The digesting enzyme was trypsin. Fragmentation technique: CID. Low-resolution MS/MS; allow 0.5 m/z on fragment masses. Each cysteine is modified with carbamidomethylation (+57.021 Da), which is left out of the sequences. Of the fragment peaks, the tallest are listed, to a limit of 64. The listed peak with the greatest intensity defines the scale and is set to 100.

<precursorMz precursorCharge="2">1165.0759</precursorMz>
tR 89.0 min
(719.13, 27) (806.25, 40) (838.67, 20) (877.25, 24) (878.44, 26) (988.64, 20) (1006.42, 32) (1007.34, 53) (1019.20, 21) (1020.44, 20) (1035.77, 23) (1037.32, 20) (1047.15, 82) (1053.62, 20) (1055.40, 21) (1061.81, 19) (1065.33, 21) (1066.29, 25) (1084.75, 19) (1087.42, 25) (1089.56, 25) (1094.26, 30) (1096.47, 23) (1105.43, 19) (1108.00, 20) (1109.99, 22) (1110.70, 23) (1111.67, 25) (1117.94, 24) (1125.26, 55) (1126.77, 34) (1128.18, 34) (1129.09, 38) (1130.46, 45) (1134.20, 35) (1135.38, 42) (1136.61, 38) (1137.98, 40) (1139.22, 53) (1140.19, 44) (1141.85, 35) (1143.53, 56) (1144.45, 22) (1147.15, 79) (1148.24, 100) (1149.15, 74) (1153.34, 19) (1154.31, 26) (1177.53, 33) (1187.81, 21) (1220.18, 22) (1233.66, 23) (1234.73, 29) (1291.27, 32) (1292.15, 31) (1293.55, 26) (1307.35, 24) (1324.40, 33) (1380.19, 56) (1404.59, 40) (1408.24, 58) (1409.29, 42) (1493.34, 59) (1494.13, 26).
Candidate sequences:
- YEAVIDAYLDGLEASGLSDLSK (prob. 0.90)
PTMs: none; Calculated mass: 2328.1373 Da; Share of listed intensity explained: 8%; Backbone bonds with an ion: 5 of 21; Stretches of unproven order: Y1-E2, A3-Y8, L9-D10, G11-L12, E13-A14, S15-K22
Annotated peaks: y(8) = 806.25, y(9) or y(17)²⁺ = 877.25, y(10) = 1006.42, y(20)²⁺ = 1019.20, b(10) = 1153.34, y(14) = 1404.59